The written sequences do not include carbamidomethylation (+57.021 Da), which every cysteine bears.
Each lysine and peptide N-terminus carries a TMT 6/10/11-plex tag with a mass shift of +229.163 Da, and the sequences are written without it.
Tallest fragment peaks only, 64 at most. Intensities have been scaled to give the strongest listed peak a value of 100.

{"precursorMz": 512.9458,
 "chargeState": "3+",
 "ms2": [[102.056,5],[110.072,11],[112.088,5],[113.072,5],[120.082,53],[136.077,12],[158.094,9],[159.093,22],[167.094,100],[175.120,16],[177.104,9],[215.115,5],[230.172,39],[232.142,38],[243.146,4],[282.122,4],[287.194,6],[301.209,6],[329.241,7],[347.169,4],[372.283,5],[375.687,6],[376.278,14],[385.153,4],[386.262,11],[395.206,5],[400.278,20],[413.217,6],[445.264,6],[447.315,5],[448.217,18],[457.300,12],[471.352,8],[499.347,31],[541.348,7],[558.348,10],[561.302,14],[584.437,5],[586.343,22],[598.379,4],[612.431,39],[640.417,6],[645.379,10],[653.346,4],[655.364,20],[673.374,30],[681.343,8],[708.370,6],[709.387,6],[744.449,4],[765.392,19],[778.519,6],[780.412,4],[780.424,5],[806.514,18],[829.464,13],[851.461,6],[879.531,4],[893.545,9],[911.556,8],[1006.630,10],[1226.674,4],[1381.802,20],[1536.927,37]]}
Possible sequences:
* GLGESVGFITDGR | 0.99
Modified residues: only the fixed ones
Chemical formula: C64[13C]4H110N17[15N]O22
Theoretical neutral mass: 1535.8147 Da
Mass error: +0.6 ppm
Cleavages seen: 12 of 12
Species: Cupriavidus necator
Precursor neutral mass: 1535.816 Da
Order not shown by the fragments: none
Assignments: 120.08 = F immonium; 230.17 = tag ion; 232.14 = y2; 673.37 = b5; 586.34 = b4; 400.28 = b2; 655.36 = b5-H2O; 765.39 = y7; 448.22 = y4; 175.12 = y1; 561.30 = y5; 829.46 = b7; 457.30 = b3; 558.35 = a4; 645.38 = a5; 158.09 = y1-NH3; 287.19 = b1; 708.37 = y6; 372.28 = a2; 215.12 = y2-NH3; 112.09 = R-NH3 immonium; 102.06 = E immonium; 347.17 = y3

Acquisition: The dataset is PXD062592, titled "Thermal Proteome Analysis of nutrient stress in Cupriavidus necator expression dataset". The analysed material came from Cupriavidus necator H16. Peptides were generated by digestion with trypsin. Instrument of acquisition: Q Exactive. Processing: isotope clusters collapsed and converted to charge 1; other peaks left as measured.